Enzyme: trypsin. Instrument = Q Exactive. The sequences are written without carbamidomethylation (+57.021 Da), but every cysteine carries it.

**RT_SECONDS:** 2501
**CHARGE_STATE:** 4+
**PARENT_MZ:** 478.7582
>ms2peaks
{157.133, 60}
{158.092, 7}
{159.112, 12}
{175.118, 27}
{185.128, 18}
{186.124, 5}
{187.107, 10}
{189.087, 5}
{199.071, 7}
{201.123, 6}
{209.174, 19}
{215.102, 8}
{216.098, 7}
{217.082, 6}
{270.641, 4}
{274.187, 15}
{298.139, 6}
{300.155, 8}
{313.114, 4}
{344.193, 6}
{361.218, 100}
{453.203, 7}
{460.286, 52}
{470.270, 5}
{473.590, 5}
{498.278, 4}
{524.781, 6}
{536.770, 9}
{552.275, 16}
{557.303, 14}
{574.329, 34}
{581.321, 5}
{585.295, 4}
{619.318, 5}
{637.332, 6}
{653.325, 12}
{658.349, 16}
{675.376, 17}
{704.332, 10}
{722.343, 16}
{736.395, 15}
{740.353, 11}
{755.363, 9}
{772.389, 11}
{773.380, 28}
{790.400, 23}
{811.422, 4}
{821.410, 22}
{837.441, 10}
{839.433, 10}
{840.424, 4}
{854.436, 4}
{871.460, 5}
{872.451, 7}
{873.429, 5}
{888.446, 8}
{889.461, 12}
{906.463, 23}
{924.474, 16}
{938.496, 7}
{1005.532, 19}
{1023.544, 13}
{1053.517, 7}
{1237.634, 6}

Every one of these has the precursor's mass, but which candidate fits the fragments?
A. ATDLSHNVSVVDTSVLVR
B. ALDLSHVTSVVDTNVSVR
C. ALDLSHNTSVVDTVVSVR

Candidate B: ALDLSHVTSVVDTNVSVR. b and y ions that find a matching peak: 2 for A, 17 for B and 8 for C.

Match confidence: 0.99
Peak identities: 157.133 a2 | 158.092 y1-NH3 | 159.112 SV-CO internal | 175.118 y1 | 185.128 b2 | 187.107 SV internal | 189.087 TS internal | 199.071 DT-H2O internal | 201.123 LS internal | 215.102 VD internal | 216.098 TN internal | 217.082 DT internal | 274.187 y2 | 300.155 b3 | 344.193 y3-NH3 | 361.218 y3 | 460.286 y4 | 557.303 y5-NH3 | 574.329 y5 | 619.318 b12^2 | 637.332 b6 | 658.349 y6-NH3 | 675.376 y6 | 736.395 b7 | 772.389 y7-H2O | 773.380 y7-NH3 | 790.400 y7 | 837.441 b8 | 871.460 y8-H2O | 872.451 y8-NH3 | 889.461 y8 | 906.463 b9-H2O | 924.474 b9 | 1005.532 b10-H2O | 1023.544 b10 | 1237.634 b12